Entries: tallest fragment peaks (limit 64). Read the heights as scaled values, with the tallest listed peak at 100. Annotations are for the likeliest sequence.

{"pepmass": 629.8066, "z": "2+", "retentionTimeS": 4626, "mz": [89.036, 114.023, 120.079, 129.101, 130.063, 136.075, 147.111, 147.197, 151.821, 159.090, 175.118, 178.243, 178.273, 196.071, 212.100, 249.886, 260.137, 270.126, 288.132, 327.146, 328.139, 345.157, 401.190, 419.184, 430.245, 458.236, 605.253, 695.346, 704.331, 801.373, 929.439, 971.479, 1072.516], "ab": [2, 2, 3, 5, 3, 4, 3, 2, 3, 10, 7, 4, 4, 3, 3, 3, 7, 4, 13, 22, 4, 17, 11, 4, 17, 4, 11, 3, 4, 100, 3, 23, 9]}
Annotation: 159.090 immonium W, 175.118 y1+, 260.137 a2+, 270.126 b2-H2O+, 288.132 b2+, 327.146 b3-H2O+, 345.157 b3+, 401.190 y7++, 419.184 y3+, 430.245 a4+, 458.236 b4+, 605.253 y5+, 704.331 y6+, 801.373 y7+, 971.479 y9+, 1072.516 y10+
Interpretation: WTGIPVGEEDR (99%)
Elemental formula: C55H83N15O19
Error: -0.3 ppm
Bond coverage: 8 of 10
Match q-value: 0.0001
Precursor neutral mass: 1257.599 Da
Order taken from the database: G7-E8, E9-D10

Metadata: Recorded for this sample: organism: Saccharomyces cerevisiae. Digestion protease: trypsin. Which fragmentation method? HCD.